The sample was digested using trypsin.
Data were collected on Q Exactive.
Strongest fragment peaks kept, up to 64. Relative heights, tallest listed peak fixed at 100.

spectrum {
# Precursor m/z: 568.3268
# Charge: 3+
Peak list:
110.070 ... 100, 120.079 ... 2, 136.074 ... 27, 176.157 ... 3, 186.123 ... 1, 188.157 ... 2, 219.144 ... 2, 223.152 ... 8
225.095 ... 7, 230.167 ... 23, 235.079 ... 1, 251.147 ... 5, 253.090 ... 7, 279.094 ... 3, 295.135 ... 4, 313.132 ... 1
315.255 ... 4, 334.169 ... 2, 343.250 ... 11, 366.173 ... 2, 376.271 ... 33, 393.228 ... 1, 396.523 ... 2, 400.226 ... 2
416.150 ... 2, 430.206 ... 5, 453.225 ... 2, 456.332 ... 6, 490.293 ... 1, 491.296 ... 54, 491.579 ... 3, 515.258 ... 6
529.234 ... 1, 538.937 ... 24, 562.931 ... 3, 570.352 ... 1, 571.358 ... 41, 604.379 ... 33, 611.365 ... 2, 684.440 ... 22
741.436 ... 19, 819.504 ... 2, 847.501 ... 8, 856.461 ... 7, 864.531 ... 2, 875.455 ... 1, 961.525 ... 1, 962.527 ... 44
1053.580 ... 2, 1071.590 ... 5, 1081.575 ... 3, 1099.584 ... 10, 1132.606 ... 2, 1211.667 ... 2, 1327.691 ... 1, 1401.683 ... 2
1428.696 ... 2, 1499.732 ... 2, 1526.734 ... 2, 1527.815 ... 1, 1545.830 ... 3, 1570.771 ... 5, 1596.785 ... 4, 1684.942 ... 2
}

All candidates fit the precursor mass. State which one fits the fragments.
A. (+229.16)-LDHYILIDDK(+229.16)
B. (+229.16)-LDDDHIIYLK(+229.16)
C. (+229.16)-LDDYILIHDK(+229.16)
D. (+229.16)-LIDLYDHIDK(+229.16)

Answer: D ((+229.16)-LIDLYDHIDK(+229.16)). Totals of matched b and y ions: 4 for A, 3 for B, 6 for C and 14 for D.

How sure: 99%
Assignments: 110.07: Imm-H; 136.07: Imm-Y; 223.15: int(HI-CO); 225.10: int(DH-CO); 230.17: cleaved tag; 251.15: int(HI); 253.09: int(DH); 279.09: int(YD); 315.26: a1; 343.25: b1; 366.17: int(DHI); 376.27: y1; 416.15: int(YDH); 456.33: b2; 491.30: y2; 529.23: int(LYDH); 571.36: b3; 604.38: y3; 684.44: b4; 741.44: y4; 819.50: a5; 847.50: b5; 856.46: y5; 962.53: b6; 1071.59: a7; 1081.58: b7-H2O; 1099.58: b7; 1132.61: y7; 1327.69: b9